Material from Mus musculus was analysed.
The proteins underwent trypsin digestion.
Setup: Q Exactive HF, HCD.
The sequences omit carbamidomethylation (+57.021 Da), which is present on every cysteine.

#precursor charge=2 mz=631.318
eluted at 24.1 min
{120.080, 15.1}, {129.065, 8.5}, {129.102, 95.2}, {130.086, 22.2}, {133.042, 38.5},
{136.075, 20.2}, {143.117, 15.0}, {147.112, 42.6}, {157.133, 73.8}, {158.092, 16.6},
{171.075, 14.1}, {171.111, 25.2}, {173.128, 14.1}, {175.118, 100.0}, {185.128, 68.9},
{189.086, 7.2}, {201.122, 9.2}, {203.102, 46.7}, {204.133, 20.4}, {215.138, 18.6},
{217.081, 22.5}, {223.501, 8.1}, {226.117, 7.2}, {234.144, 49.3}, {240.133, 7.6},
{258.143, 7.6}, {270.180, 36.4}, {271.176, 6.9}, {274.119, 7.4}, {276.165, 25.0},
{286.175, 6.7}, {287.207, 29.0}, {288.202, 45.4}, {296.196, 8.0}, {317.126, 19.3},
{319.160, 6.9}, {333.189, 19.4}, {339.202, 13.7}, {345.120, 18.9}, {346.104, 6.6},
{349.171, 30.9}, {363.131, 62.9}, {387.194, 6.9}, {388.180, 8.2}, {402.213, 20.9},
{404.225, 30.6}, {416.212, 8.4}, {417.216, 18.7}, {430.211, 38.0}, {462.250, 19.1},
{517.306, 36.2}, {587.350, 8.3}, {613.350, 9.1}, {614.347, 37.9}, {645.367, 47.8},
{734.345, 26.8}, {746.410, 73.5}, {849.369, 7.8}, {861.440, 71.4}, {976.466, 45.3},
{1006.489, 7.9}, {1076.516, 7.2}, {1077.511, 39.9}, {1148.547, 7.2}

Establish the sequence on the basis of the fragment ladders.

The precursor at m/z 631.318, charge 2+, has a neutral mass of 1260.621 Da.

y series (read from the C-terminus; start 19.018, water plus a proton):
y1 175.118: +156.100 = R
y2 276.165: +101.047 = T
y3 404.225: +128.060 = Q
y4 517.306: +113.081 = L/I
y5 645.367: +128.061 = Q
y6 746.410: +101.043 = T
y7 861.440: +115.030 = perhaps D
y8 976.466: +115.026 = D
y9 1077.511: +101.045 = T
y10 1148.547: +71.036 = A
End of the y ladder to MH+: 113.08 = L/I

With a proton (1.007) as the starting point, the b ladder from the N-terminus reads:
b2 185.128: +184.121 = a gap consistent with A + L/I
b3 286.175: +101.047 = T

That gives LATD<gap 115.030>TQLQTR; these steps do not settle the rest. L = Leu or Ile.

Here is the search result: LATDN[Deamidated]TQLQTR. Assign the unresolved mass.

N[Deamidated] weighs 115.027, for the gap of 115.030.
Peptide mass: 1260.631 Da (calculated).

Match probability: 99%
Identified fragments: 175.118 (y1+); 276.165 (y2+); 404.225 (y3+); 517.306 (y4+); 645.367 (y5+); 746.410 (y6+); 861.440 (y7+); 976.466 (y8+); 1077.511 (y9+); 1148.547 (y10+); 185.128 (b2+); 286.175 (b3+); 158.092 (y1-NH3+); 387.194 (y3-NH3+); 157.133 (a2+)